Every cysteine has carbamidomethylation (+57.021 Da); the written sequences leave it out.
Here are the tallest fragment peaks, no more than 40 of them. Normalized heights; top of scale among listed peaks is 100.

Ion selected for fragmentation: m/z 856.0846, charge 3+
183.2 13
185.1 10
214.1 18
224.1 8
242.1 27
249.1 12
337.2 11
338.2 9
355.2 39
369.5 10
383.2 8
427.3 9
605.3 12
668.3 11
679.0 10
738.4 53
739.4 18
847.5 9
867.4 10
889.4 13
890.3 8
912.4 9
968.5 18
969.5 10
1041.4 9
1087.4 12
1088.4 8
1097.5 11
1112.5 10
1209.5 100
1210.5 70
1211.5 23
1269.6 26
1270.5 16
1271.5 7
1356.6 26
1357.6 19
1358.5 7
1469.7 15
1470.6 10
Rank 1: LYDMQHTPTPIGDETEPTIIER(+10) - 99%
Chemical formula: C105[13C]6H174N24[15N]4O39S | Calculated monoisotopic mass: 2565.2296 Da | Mass error: +0.9 ppm | Bond coverage: 9 of 21 | Protein: GATOR2 complex protein MIOS (MIOS, Q9NXC5) | Position in protein: 295-316 | Species: Homo sapiens | Order taken from the database: L1-T7, P8-T9, P10-I11, G12-D13, P17-I19, I20-E21
Labelled peaks: {"185.1": "y1", "214.1": "y3++", "249.1": "a2", "427.3": "y3", "738.4": "y6", "739.4": "y6 isotope", "867.4": "y7", "889.4": "b7", "890.3": "b7 isotope", "968.5": "y8", "969.5": "y8 isotope", "1087.4": "b9", "1088.4": "b9 isotope", "1097.5": "y9", "1269.6": "y11", "1270.5": "y11 isotope", "1469.7": "b13", "1470.6": "b13 isotope"}

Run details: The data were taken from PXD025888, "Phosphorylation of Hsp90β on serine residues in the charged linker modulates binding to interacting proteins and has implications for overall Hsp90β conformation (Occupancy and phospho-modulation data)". The sample material stems from Homo sapiens. Instrument of acquisition: Orbitrap Fusion. Expect fragment mass errors of up to 0.5 m/z.